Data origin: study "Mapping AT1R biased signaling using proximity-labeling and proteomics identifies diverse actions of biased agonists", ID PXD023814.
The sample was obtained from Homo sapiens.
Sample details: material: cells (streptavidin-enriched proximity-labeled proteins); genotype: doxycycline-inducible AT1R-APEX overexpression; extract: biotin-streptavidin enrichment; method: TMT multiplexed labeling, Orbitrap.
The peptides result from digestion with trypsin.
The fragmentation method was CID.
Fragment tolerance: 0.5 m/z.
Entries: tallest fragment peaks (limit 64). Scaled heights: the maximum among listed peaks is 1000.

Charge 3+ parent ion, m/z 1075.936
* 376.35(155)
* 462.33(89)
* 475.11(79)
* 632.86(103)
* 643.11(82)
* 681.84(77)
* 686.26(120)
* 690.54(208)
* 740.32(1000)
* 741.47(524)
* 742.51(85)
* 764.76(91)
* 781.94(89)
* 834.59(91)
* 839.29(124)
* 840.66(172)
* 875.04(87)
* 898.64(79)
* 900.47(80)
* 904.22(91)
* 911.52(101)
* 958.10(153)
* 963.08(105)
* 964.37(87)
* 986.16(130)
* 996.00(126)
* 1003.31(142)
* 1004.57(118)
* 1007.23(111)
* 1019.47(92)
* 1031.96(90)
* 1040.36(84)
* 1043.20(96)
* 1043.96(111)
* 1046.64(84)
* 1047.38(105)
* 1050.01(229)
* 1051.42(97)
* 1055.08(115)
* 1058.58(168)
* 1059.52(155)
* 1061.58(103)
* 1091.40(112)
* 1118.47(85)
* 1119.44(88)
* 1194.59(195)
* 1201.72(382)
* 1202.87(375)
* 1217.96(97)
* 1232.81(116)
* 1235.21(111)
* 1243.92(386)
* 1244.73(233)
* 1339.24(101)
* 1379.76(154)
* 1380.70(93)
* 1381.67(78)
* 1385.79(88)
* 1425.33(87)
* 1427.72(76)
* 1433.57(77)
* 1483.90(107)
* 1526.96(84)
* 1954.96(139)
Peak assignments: {"376.35": "y1", "475.11": "y2", "690.54": "b10^2", "740.32": "y5", "741.47": "y5+i", "1055.08": "y18^2", "1061.58": "b17^2", "1118.47": "b8", "1194.59": "b20^2", "1201.72": "y10", "1232.81": "b9", "1243.92": "b21^2", "1379.76": "b10", "1380.70": "b10+i", "1385.79": "y12", "1526.96": "b11"}
Best hit: [TMT6plex]-GTLQQFVDNFFQSVLAPGHAVPPAVK[TMT6plex] (secure, 99%)
Calculated monoisotopic mass: 3224.7752 Da
Explained intensity: 41%
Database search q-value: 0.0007
Protein match: Plexin-B2 (PLXNB2, O15031)
Location: 1630-1655
Measured neutral mass: 3224.786 Da
Residues the ladder does not order: G1-D8, Q12-V14, L15-A16, G18-A20, P22-A24